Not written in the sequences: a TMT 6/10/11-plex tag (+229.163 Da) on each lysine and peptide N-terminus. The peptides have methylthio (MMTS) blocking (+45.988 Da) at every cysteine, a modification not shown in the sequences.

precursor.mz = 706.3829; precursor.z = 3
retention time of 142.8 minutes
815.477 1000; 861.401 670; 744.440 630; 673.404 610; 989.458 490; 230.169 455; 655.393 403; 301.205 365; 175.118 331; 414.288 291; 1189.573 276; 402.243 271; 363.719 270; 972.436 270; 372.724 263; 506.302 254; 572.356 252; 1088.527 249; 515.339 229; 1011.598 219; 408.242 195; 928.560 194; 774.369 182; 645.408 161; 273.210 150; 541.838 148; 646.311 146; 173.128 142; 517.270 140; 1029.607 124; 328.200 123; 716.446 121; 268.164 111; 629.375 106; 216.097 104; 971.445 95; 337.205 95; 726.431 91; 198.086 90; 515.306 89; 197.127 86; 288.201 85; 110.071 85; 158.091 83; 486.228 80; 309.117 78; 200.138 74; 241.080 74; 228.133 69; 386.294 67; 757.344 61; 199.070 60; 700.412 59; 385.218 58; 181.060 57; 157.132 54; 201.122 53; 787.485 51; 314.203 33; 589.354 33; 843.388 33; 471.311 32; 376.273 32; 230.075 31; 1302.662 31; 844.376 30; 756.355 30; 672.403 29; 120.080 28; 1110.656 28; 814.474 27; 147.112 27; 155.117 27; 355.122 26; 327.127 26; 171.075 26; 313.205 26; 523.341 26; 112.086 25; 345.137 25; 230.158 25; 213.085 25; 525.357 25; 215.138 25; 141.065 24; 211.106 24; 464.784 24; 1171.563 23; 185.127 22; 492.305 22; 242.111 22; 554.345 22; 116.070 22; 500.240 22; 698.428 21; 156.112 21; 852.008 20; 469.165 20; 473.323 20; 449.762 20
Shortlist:
- ALTGTAALTVQSQEDNLR - 0.99
PTMs: only the fixed ones; Chemical formula: C86[13C]4H154N25[15N]O32; Calculated monoisotopic mass: 2116.1327 Da; Precursor error: -2.8 ppm; Backbone bonds with an ion: 17 of 17; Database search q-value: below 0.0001; From protein: Leukotriene A-4 hydrolase (Lta4h, P30349); Protein positions: 34-51; Neutral mass: 2116.127 Da; Residues whose order the peaks leave open: none
Ion assignments: 815.477 -> b7 | 861.401 -> y7 | 744.440 -> b6 | 673.404 -> b5 | 989.458 -> y8 | 230.169 -> cleaved tag | 655.393 -> b5-18 | 301.205 -> b1 | 175.118 -> y1 | 414.288 -> b2 | 1189.573 -> y10 | 402.243 -> y3 | 972.436 -> y8-17 | 572.356 -> b4 | 1088.527 -> y9 | 515.339 -> b3 | 1011.598 -> b9-18 | 928.560 -> b8 | 774.369 -> y6 | 645.408 -> a5 | 273.210 -> a1 | 646.311 -> y5 | 173.128 -> internal-TV-28 | 517.270 -> y4 | 1029.607 -> b9 | 716.446 -> a6 | 216.097 -> internal-QS | 971.445 -> y8-18 | 726.431 -> b6-18 | 198.086 -> internal-QS-18 | 197.127 -> internal-LT-18 | 288.201 -> y2 | 158.091 -> y1-17 | 486.228 -> y8-18(2+) | 200.138 -> internal-VQ-28 | 228.133 -> internal-VQ | 386.294 -> a2 | 757.344 -> y6-17 | 385.218 -> y3-17 | 157.132 -> internal-AL-28 | 201.122 -> internal-TV | 787.485 -> a7 | 314.203 -> internal-LTV | 843.388 -> y7-18 | 230.075 -> internal-DN | 1302.662 -> y11 | 844.376 -> y7-17 | 756.355 -> y6-18 | 1110.656 -> b10-18 | 327.127 -> internal-SQE-18 | 112.086 -> immonium R-17 | 345.137 -> internal-SQE | 215.138 -> internal-LT | 1171.563 -> y10-18 | 185.127 -> internal-AL | 554.345 -> b4-18 | 500.240 -> y4-17

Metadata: Species in the dataset: Mus musculus and Rattus norvegicus. Proteins were proteolysed with trypsin. The measurements were made on Q Exactive HF.